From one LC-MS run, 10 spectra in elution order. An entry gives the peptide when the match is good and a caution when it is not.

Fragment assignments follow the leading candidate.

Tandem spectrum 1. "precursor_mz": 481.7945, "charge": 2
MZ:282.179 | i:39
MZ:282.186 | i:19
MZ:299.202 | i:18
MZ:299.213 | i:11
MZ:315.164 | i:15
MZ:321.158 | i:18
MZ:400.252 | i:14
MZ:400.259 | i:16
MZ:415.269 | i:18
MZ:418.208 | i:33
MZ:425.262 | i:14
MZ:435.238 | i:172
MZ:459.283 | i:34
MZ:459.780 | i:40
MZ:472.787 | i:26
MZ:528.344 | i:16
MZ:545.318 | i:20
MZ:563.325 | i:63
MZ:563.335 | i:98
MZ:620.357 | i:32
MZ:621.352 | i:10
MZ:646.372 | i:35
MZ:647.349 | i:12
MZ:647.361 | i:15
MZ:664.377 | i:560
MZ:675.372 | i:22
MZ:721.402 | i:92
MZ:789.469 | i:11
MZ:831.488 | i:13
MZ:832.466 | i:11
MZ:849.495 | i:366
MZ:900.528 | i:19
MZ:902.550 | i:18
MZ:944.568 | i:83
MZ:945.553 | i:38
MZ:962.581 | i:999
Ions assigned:
435.238 y3 +PYR
563.335 y4 +K
664.377 y5 +T
849.495 y6 +K[Carbamidomethyl]
299.213 b2 +LK[Carbamidomethyl]
400.252 b3 +T
528.344 b4 +K
321.158 y2-NH3
418.208 y3-NH3
545.318 y4-H2O
646.372 y5-H2O
647.349 y5-NH3
831.488 y6-H2O
832.466 y6-NH3
282.179 b2-NH3
472.787 prec-H2O^2
962.581 prec
415.269 int(K[Carbamidomethyl]TK)
First choice: LK[Carbamidomethyl]TKPYR
Conf.: fairly confident
Other contenders: none close
PTMs: carbamidomethylation on K2; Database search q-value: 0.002; Protein: Tail fiber protein (A0A6M4B9N9)

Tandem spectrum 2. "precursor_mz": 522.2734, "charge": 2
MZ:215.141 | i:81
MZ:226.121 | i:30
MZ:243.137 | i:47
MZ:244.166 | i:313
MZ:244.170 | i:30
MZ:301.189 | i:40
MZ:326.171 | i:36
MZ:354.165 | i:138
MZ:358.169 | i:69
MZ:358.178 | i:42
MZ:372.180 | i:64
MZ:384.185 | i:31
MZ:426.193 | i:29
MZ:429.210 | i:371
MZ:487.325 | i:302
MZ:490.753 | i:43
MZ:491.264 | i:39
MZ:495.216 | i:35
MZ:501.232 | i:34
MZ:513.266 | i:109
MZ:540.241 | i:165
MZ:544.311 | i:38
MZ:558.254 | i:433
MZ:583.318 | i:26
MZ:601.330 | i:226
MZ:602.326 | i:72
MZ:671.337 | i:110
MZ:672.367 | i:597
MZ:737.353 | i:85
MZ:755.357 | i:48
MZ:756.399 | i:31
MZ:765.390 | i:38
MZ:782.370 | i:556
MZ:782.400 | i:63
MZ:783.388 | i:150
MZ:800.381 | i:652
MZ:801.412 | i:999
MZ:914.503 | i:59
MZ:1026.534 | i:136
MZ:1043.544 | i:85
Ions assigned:
244.166 y2 +PK
544.311 y4 +K[Carbamidomethyl]D
601.330 y5 +G
672.367 y6 +A
801.412 y7 +E
914.503 y8 +I
243.137 b2 +EI
372.180 b3 +E
800.381 b7
583.318 y5-H2O
783.388 y7-H2O
354.165 b3-H2O
782.370 b7-H2O
215.141 a2
513.266 prec-H2O^2
1043.544 prec
429.210 int(AGK[Carbamidomethyl]D)
First choice: EIEAGK[Carbamidomethyl]DPK
Conf.: leaning
Other contenders: EIEAGKD[Carbamidomethyl]PK - doubtful
The doubt is over which residue is modified.

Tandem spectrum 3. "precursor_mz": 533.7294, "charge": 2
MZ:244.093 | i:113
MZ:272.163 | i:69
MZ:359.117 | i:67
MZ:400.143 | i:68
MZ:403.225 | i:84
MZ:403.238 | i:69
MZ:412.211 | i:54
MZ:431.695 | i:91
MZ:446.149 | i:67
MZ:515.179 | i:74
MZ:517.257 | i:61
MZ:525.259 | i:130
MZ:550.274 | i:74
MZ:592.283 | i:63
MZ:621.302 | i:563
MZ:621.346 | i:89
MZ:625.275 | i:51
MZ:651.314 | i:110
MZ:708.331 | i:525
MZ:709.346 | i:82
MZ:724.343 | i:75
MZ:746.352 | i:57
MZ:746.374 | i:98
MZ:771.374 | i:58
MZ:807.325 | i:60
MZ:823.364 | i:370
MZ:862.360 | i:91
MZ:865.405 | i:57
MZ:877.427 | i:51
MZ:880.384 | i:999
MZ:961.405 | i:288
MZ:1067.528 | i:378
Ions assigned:
403.225 y3 +IDR
621.302 y5 +SM
708.331 y6 +S
823.364 y7 +D
880.384 y8 +G
244.093 b3 +N[Deamidated]AG
359.117 b4 +D
446.149 b5 +S
862.360 y8-H2O
431.695 y8-H2O^2
515.179 b6-H2O
First choice: N[Deamidated]AGDSSMIDR
Conf.: confident
Other contenders: none close
PTMs: deamidation on N1; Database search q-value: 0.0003; Protein: Uncharacterized protein (A0A6M4B796)

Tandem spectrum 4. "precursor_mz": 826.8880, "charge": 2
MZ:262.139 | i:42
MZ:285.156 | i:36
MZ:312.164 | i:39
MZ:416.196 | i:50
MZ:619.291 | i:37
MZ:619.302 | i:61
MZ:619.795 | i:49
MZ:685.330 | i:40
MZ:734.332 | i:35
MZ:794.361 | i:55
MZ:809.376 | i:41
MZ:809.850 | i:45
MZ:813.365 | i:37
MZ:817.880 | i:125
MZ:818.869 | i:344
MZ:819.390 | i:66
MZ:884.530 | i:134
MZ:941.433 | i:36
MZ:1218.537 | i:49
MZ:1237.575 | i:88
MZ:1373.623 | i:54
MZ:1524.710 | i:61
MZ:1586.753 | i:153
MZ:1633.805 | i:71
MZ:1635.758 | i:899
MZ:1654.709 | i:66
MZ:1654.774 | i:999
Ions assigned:
262.139 y2 +DK
813.365 y7
941.433 y8 +Q
1237.575 y11 +PAQ
619.291 y11^2
1524.710 y14 +GVM
285.156 b3 +QGV
416.196 b4 +M
1373.623 b13-H2O
817.880 prec-H2O^2
619.795 y11^2 13C
First choice: QGVMPAQQEHLGN[Deamidated]DK
Conf.: fairly confident
Other contenders: none close
PTMs: deamidation on N13; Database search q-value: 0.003

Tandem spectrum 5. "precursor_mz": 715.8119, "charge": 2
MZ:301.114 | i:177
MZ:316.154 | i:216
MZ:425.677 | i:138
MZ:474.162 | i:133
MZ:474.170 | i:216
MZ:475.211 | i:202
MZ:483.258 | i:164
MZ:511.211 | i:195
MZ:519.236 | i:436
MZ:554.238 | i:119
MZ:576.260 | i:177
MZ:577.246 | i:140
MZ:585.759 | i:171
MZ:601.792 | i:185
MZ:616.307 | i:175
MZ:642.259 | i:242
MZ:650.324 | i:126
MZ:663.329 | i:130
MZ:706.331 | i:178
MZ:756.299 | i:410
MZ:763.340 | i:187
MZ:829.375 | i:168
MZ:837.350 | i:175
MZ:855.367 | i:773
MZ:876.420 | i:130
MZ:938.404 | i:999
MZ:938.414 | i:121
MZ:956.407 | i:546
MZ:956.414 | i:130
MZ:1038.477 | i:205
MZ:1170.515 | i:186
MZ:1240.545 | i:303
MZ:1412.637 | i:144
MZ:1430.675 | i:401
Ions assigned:
475.211 y5
576.260 y6 +T
474.162 b4
642.259 b6 +PA
756.299 b7 +N
855.367 b8 +V
956.414 b9 +T
1170.515 b11 +VD
837.350 b8-H2O
938.404 b9-H2O
1038.477 b10-NH3
301.114 int(DAN)
483.258 int(PANVT)
First choice: C[Carbamidomethyl]PDTPANVTVDANG
Conf.: fairly confident
Other contenders: none close
PTMs: carbamidomethylation on C1; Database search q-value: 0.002

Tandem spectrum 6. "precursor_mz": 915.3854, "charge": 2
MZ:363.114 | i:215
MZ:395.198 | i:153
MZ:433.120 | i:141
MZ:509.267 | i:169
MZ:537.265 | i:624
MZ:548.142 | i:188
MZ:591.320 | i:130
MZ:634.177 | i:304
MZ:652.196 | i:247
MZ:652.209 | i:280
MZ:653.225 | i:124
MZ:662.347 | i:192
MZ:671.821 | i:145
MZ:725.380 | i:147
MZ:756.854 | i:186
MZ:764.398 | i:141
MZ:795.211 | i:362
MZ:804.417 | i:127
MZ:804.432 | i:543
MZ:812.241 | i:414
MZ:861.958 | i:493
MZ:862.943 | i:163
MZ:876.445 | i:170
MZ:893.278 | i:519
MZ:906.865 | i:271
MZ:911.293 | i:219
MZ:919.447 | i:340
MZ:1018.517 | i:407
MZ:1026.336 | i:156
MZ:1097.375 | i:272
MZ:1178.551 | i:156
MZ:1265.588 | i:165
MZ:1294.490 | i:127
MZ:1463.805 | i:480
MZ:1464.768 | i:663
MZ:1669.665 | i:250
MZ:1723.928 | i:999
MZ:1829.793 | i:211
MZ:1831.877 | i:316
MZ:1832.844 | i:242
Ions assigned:
363.114 y3 +DND
652.209 y6 +SDS
812.241 y7 +C[Carbamidomethyl]
911.293 y8 +V
1026.336 y9 +D
1097.375 y10 +A
537.265 b6
804.432 b9 +PVA
919.447 b10 +D
1018.517 b11 +V
1178.551 b12 +C[Carbamidomethyl]
1265.588 b13 +S
433.120 y4-NH3
548.142 y5-NH3
795.211 y7-NH3
893.278 y8-H2O
1669.665 y16-H2O
906.865 prec-NH3^2
First choice: AAPAPEPVADVC[Carbamidomethyl]SDSDND
Conf.: fairly confident
Other contenders: none close
PTMs: carbamidomethylation on C12; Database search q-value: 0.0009

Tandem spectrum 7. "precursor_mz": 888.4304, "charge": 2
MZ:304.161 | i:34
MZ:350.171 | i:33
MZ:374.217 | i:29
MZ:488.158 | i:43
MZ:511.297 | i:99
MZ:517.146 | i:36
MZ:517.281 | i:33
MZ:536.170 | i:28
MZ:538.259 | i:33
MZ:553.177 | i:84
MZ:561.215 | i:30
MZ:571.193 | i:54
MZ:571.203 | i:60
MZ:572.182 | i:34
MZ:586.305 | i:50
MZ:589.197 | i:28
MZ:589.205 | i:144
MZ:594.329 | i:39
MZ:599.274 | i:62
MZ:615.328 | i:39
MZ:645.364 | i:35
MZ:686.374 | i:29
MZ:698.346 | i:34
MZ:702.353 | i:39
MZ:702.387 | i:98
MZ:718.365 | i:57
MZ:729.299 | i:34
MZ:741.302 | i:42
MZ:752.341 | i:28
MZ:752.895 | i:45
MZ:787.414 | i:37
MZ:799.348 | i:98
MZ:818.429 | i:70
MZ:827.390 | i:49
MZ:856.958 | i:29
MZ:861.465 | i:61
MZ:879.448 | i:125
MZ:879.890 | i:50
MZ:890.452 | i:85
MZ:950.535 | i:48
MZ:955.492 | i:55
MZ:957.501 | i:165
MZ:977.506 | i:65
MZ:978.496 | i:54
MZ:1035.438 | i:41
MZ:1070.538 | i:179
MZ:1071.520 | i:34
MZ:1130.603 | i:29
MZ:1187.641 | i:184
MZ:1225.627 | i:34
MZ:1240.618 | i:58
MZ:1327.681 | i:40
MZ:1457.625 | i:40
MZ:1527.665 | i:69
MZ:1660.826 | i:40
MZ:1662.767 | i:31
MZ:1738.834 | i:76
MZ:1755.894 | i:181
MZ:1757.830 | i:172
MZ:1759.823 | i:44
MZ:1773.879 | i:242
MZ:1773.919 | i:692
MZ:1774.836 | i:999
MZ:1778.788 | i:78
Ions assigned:
304.161 y2 +ER
538.259 y4 +AY
977.506 y9
1187.641 y11 +PL
594.329 y11^2
488.158 b4
589.205 b5 +T
799.348 b7 +PL
571.203 b5-H2O
572.182 b5-NH3
561.215 a5
First choice: ENN[Deamidated]ETPLPASLAAYER
Conf.: doubtful
Other contenders: EN[Deamidated]NETPLPASLAAYER - doubtful
The doubt is over which residue is modified.

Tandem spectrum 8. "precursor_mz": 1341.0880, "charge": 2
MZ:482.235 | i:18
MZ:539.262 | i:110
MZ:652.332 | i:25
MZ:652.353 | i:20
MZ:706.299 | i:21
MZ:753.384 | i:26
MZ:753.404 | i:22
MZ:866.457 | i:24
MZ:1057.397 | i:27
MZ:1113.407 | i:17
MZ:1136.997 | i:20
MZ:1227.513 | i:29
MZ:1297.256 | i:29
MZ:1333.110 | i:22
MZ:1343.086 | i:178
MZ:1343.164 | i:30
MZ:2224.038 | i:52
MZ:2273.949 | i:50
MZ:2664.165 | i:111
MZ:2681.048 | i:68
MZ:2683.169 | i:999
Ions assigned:
482.235 y4
539.262 y5 +G
652.332 y6 +L
753.384 y7 +T
866.457 y8 +L
706.299 b6
First choice: LDFDSQDSAASGDGN[Deamidated]GYNLTLGGSYR
Conf.: tentative
Other contenders: LDFDSQDSAASGDGNGYN[Deamidated]LTLGGSYR - doubtful

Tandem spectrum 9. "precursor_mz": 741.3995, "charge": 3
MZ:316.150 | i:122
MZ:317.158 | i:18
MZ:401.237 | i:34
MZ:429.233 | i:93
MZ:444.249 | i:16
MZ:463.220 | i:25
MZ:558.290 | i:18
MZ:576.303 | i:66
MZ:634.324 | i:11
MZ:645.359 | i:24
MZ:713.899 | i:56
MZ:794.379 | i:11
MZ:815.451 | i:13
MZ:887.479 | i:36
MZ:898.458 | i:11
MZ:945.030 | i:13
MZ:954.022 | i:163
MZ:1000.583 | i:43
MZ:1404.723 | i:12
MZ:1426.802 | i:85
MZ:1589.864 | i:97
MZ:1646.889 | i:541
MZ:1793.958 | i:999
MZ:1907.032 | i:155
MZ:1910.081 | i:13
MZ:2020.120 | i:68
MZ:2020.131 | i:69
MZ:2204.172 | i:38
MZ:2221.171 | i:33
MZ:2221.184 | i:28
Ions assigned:
645.359 y5
887.479 y7 +GK[Carbamidomethyl]
444.249 y7^2
1000.583 y8 +L
1426.802 y12
713.899 y12^2
1589.864 y13 +Y
1646.889 y14 +G
1793.958 y15 +F
1907.032 y16 +L
954.022 y16^2
2020.120 y17 +L
316.150 b3 +SDL
429.233 b4 +L
576.303 b5 +F
945.030 y16-H2O^2
558.290 b5-H2O
401.237 a4
First choice: SDLLFGYNQAILGK[Carbamidomethyl]QQEIK
Conf.: leaning
Other contenders: none close

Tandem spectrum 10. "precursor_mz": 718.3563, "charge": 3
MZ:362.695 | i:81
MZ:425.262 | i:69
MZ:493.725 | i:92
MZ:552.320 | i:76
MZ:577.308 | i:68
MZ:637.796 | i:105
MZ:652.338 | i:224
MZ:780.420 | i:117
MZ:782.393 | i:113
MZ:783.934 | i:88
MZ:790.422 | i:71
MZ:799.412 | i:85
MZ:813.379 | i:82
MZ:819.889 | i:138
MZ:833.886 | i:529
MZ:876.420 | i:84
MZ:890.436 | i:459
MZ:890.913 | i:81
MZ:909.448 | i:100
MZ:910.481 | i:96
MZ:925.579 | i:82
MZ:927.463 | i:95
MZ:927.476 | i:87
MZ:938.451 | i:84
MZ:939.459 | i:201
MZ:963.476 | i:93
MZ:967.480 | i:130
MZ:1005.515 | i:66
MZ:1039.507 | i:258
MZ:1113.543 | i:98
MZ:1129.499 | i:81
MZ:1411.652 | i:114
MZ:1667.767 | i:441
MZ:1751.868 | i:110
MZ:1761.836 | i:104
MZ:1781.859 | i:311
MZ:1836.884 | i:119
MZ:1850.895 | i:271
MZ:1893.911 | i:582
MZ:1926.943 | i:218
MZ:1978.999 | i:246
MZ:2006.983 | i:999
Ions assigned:
652.338 y7
799.412 y8 +F
927.463 y9 +Q
1113.543 y10 +W
963.476 y17^2
552.320 b6
780.420 b8 +DI
819.889 b14^2
1836.884 b16 +PT
1893.911 b17 +G
2006.983 b18 +I
1039.507 b19^2 +A
909.448 y9-H2O
938.451 b17-H2O^2
First choice: AGVPVQDIEMWQFHPTGIAG
Conf.: confident
Other contenders: none close
PTMs: none; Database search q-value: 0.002

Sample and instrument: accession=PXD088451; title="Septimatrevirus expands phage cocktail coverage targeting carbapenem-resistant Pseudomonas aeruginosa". The protease here was trypsin. Instrument for these spectra: timsTOF HT.